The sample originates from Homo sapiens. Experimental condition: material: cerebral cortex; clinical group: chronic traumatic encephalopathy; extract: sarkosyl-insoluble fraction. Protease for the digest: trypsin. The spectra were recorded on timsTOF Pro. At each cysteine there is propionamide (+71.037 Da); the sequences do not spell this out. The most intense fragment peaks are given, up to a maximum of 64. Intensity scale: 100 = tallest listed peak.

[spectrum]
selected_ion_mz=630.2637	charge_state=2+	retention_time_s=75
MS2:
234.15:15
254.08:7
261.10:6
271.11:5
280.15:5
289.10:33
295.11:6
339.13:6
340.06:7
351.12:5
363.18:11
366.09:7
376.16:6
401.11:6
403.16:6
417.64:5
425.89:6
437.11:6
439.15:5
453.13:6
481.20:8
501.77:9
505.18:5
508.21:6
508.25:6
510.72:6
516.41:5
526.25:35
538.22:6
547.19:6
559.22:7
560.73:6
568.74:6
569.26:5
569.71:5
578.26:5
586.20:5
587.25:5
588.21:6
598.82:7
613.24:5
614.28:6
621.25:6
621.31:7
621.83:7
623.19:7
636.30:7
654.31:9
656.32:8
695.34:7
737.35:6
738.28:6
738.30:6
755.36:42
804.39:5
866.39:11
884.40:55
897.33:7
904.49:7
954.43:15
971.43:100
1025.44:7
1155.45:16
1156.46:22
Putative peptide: NCSETQYESK, probability 0.99
Mods: only the fixed ones
Elemental formula: C50H78N14O22S
Theoretical neutral mass: 1258.5136 Da
Mass error: -0.6 ppm
Share of listed intensity explained: 52%
Backbone bonds with an ion: 7 of 9
From protein: 14-3-3 protein gamma (YWHAG, P61981)
Location: 111-120
Species: Homo sapiens
Labelled peaks: 234.15 [y2]; 261.10 [a2]; 289.10 [b2]; 363.18 [y3]; 508.25 [y4-H2O]; 526.25 [y4]; 588.21 [b5-H2O]; 621.25 [precursor-H2O 2+]; 636.30 [y5-H2O]; 654.31 [y5]; 737.35 [y6-H2O]; 755.36 [y6]; 866.39 [y7-H2O]; 884.40 [y7]; 897.33 [b7]; 971.43 [y8]